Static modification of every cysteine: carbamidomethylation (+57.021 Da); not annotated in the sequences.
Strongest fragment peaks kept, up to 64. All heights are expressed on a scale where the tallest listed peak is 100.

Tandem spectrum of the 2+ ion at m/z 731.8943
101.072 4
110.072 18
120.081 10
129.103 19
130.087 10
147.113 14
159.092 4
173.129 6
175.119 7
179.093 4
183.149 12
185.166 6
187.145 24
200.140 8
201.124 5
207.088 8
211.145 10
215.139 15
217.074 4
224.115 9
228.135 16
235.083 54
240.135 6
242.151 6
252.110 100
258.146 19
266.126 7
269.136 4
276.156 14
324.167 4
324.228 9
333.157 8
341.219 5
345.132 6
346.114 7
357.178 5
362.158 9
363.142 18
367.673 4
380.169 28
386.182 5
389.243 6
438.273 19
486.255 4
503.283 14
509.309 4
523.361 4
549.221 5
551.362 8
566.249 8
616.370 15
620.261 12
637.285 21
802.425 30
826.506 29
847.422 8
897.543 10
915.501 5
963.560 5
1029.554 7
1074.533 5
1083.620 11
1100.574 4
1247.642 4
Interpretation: NHQWAPILNIEK
Conf.: near certain
Mods: none | Chemical formula: C67H103N19O18 | Calculated mass: 1461.7728 Da | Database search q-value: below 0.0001 | Source protein: Large ribosomal subunit protein uL15 (rpl-28, P08978) | Residues: 66-77 | Protein's organism: Neurospora crassa | Residues whose order the peaks leave open: N1-H2
Labelled peaks:
ion	m/z
imm. Q	101.072
imm. H	110.072
y1-H2O	129.103
y1-NH3	130.087
y1	147.113
imm. W	159.092
int PI-CO	183.149
int LN-CO	200.140
int PI	211.145
a2	224.115
int LN	228.135
b2-NH3	235.083
b2	252.110
y2-H2O	258.146
int HQ	266.126
y2	276.156
int PIL	324.228
int ILN	341.219
int NIE	357.178
b3-H2O	362.158
b3-NH3	363.142
b6(2+)	367.673
b3	380.169
int QWA	386.182
y3	389.243
int PILN	438.273
y4-NH3	486.255
y4	503.283
b4-NH3	549.221
b4	566.249
y5	616.370
b5-NH3	620.261
b5	637.285
y7	826.506
b7	847.422
y8	897.543
y9	1083.620

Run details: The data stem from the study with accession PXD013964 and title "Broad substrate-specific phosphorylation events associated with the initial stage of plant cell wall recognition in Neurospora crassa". Derived from Neurospora crassa. The sample: strain: FGSC 2489; genotype: wild type; medium: Vogel's salts, pre-grown on 2% sucrose; treatment: D-xylose; dose: 2 mM; time: 2 minute. Protein digestion was performed with trypsin. Acquisition was done on Q Exactive.